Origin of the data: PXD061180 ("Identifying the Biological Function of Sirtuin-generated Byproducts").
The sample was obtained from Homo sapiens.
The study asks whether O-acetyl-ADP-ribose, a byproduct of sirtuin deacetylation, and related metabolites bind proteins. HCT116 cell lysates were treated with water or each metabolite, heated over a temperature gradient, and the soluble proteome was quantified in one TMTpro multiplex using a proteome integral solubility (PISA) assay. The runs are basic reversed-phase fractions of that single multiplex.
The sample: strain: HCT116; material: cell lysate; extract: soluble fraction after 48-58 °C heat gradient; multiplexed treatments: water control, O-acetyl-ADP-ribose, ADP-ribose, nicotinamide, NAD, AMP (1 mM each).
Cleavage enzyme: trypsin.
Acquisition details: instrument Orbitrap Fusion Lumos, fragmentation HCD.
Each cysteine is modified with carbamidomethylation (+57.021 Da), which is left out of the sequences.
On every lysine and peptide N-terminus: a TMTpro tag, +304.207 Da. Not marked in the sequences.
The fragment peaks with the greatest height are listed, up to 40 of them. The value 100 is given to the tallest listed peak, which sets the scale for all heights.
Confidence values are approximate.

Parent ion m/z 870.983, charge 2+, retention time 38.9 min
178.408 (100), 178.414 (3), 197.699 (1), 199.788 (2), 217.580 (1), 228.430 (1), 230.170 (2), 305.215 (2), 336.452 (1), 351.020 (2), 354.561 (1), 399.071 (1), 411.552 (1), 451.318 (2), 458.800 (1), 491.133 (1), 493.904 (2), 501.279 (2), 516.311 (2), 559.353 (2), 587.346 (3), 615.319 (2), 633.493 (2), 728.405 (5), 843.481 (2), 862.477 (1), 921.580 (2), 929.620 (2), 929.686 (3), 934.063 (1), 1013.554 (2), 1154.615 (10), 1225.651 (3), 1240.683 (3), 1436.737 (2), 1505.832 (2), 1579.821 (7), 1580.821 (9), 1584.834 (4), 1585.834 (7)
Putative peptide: PNAPLTDLNPAASR, 0.85
Elemental formula: C69[13C]7H126N20[15N]2O24
Theoretical neutral mass: 1739.9491 Da
Explained intensity: 18%
Bond coverage: 5 of 13
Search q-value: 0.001
Protein match: Centrosome-associated protein 350 (CEP350, Q5VT06)
Observed mass: 1739.951 Da
Ions assigned:
m/z 305.215: intact tag
m/z 501.279: y5+
m/z 516.311: b2+
m/z 559.353: a3+
m/z 587.346: b3+
m/z 615.319: y6+
m/z 728.405: y7+
m/z 1013.554: b7+
m/z 1154.615: y11+
m/z 1225.651: y12+
m/z 1240.683: b9+